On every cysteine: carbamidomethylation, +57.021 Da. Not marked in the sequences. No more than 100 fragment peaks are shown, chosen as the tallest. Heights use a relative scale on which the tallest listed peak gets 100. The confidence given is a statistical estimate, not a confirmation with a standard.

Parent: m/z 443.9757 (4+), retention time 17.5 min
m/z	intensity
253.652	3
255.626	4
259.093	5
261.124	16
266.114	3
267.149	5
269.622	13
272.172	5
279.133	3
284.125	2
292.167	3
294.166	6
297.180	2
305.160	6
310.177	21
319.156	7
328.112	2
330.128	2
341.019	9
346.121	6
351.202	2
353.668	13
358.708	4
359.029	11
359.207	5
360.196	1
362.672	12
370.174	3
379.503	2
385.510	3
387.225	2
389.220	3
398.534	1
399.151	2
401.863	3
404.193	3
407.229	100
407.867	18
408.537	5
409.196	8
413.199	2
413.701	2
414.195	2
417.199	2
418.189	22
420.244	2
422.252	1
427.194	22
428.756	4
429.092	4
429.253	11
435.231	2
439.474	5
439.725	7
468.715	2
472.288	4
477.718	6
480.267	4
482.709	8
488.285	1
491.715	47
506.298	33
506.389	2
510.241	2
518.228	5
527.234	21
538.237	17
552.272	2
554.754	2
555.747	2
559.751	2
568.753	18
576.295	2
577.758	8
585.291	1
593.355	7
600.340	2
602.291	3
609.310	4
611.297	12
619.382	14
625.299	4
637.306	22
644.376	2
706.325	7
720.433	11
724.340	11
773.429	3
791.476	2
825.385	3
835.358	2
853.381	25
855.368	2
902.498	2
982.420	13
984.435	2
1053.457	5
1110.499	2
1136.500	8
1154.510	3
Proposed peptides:
  RHDEVSEEATLVPYK [99%]
PTMs: none | Formula: C77H121N21O27 | Precursor error: -0.2 ppm | Matched intensity: 73% | Cleavages seen: 12 of 14 | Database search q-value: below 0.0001 | Residues the ladder does not order: R1-H2, Y14-K15
Annotation:
- y2, 310.177
- y3, 407.229
- y4, 506.298
- y4^2+, 253.652
- y5, 619.382
- y6, 720.433
- b2, 294.166
- b3, 409.196
- b4, 538.237
- b4^2+, 269.622
- b5, 637.306
- b5^2+, 319.156
- b6, 724.340
- b6^2+, 362.672
- b7, 853.381
- b7^2+, 427.194
- b8, 982.420
- b8^2+, 491.715
- b9, 1053.457
- b9^2+, 527.234
- b10, 1154.510
- b10^2+, 577.758
- b10^3+, 385.510
- y2-H2O, 292.167
- y3-H2O, 389.220
- y4-H2O, 488.285
- y8-H2O, 902.498
- b6-H2O, 706.325
- b6-H2O^2+, 353.668
- b7-H2O^2+, 418.189
- b8-H2O^2+, 482.709
- b9-H2O^2+, 518.228
- b10-H2O, 1136.500
- b10-H2O^2+, 568.753
- b11-H2O^2+, 625.299
- a4, 510.241
- a5, 609.310
- a7, 825.385
- prec-H2O^4+, 439.474
- int(EE), 259.093
- int(PY), 261.124
- int(EEA), 330.128
- prec-H2O^4+ 13C, 439.725

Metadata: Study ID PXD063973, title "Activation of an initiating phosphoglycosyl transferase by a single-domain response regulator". The sample material stems from Myxococcus xanthus DK 1622. Conditions of this sample: strain: DK1622 background; material: cells. Protein digestion was performed with trypsin. Instrument and fragmentation method: Orbitrap Exploris 480, HCD.